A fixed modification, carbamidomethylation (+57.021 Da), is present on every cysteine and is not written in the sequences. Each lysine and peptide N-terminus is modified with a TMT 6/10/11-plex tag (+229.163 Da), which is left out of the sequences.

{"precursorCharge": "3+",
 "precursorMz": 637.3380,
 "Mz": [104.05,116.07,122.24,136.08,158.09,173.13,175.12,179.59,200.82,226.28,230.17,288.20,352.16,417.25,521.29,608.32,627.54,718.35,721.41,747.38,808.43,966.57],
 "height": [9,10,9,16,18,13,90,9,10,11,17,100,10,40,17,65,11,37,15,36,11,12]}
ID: GAYSLSIRDWDEIR
How sure: 99%
Mods: only the fixed ones; Theoretical neutral mass: 1908.9897 Da; Cleavages seen: 8 of 13; Measured neutral mass: 1908.992 Da; Stretches of unproven order: G1-Y3, I7-D9, W10-D11
Ion assignments:
- 288.20: y2
- 175.12: y1
- 608.32: b4
- 417.25: y3
- 718.35: y5
- 747.38: b11^2+
- 158.09: y1-NH3
- 230.17: whole tag
- 521.29: b3
- 136.08: imm(Y)
- 721.41: b5
- 808.43: b6

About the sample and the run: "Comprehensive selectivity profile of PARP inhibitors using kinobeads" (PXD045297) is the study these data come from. Species: Homo sapiens. The sample: material: lysate mix of HEK293, K-562, HepG2 cells and placenta; method: kinobeads pull-down, TMT labelled. Peptides were produced with trypsin as the protease.